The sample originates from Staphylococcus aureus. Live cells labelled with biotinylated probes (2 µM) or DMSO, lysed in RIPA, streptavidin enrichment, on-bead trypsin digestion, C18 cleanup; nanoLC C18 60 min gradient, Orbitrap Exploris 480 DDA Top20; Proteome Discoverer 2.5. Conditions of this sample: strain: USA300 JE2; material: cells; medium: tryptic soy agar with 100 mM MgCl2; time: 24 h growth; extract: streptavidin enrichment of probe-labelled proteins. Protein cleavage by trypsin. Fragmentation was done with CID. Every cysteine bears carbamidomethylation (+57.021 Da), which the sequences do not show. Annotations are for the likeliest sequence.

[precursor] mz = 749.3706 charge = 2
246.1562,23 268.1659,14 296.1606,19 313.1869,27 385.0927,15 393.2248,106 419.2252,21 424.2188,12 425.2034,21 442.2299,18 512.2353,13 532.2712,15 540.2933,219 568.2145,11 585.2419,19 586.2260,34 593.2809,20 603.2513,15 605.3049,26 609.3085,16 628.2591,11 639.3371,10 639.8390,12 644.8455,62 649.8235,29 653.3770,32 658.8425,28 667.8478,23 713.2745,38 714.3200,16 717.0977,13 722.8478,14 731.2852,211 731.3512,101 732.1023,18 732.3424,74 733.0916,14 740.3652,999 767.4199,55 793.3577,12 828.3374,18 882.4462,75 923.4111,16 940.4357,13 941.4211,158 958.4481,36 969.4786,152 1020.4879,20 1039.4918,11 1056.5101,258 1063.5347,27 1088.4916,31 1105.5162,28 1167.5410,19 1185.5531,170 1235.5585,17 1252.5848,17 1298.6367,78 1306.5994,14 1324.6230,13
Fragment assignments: 246.16 = y2 | 296.16 = b3-NH3 | 313.19 = b3 | 393.22 = y3 | 424.22 = b4-H2O | 425.20 = b4-NH3 | 442.23 = b4 | 512.24 = b5-NH3 | 540.29 = y4 | 593.28 = y10 2+ | 649.82 = y11 2+ | 653.38 = y5 | 740.37 = precursor-H2O 2+ | 767.42 = y6 | 828.34 = b8-NH3 | 882.45 = y7 | 940.44 = b9-H2O | 941.42 = b9-NH3 | 958.45 = b9 | 969.48 = y8 | 1039.49 = y9-NH3 | 1056.51 = y9 | 1088.49 = b10-NH3 | 1105.52 = b10 | 1167.54 = y10-H2O | 1185.55 = y10 | 1235.56 = b11-NH3 | 1252.58 = b11 | 1298.64 = y11 | 1306.60 = b12-NH3
Best hit: QAIESSDNIFFAR - confident, 99%
Mods: none
Molecular formula: C66H100N18O22
Theoretical neutral mass: 1496.7260 Da
Precursor mass error: +0.5 ppm
Explained intensity: 75%
Neutral mass: 1496.727 Da
Order taken from the database: Q1-A2, A12-R13